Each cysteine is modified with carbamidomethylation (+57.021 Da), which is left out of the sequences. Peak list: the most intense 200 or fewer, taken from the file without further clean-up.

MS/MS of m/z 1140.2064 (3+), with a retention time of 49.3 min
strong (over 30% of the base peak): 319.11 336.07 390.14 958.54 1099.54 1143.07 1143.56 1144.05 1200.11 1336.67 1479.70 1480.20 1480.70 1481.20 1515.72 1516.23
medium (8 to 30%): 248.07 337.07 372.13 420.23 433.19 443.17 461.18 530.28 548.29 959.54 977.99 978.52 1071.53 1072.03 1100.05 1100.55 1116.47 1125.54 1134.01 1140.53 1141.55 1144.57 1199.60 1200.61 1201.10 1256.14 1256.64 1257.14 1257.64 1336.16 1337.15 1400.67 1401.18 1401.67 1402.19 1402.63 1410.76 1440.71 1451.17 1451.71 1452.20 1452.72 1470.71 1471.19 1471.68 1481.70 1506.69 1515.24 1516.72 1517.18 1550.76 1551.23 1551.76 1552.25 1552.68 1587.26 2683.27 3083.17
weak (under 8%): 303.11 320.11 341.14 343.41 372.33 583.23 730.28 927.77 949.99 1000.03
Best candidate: SCAAAGTECLISGWGNTK[Dimethyl]SSGSSYPSLLQCLK
Assignment confidence: 0.35
Other possibilities: nothing close
Precursor neutral mass: 3417.597 Da
Ion assignments:
m/z 420.23: y3 +CLK
m/z 548.29: y4 +Q
m/z 958.54: y8
m/z 977.99: y18++
m/z 1099.54: y20++ +GW
m/z 1143.07: y21++ +S
m/z 1199.60: y22++ +I
m/z 1256.14: y23++ +L
m/z 1336.16: y24++ +C
m/z 1400.67: y25++ +E
m/z 1479.70: y27++ +GT
m/z 1515.24: y28++ +A
m/z 1550.76: y29++ +A
m/z 248.07: b2 +SC
m/z 319.11: b3 +A
m/z 390.14: b4 +A
m/z 461.18: b5 +A
m/z 1470.71: y27-H2O++
m/z 1471.19: y27-NH3++
m/z 372.13: b4-H2O
m/z 443.17: b5-H2O
m/z 730.28: b8-H2O
m/z 1116.47: b11-H2O
m/z 303.11: int(CAA)
m/z 320.11: b3 M+1
m/z 959.54: y8 M+1
m/z 1100.05: y20++ M+1
m/z 1100.55: y20++ M+2
m/z 1256.64: y23++ M+1
m/z 1257.14: y23++ M+2
m/z 1257.64: y23++ M+3
m/z 1336.67: y24++ M+1
m/z 1471.68: y27-NH3++ M+1
m/z 1480.20: y27++ M+1
m/z 1480.70: y27++ M+2
m/z 1481.20: y27++ M+3

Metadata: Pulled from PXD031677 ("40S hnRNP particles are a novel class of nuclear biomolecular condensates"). Organism: Homo sapiens. Digested with trypsin.